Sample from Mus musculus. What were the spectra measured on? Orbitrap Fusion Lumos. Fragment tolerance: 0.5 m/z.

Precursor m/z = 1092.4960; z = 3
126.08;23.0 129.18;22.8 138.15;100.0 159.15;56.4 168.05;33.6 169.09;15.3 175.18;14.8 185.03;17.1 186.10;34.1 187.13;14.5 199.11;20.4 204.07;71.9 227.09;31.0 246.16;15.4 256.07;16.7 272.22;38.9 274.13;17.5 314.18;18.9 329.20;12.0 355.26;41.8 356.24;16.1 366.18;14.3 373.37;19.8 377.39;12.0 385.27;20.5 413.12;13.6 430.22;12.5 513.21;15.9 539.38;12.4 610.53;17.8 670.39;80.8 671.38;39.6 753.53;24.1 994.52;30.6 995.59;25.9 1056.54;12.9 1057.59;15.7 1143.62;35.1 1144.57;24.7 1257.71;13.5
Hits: no peptide assigned
Measured neutral mass: 3274.466 Da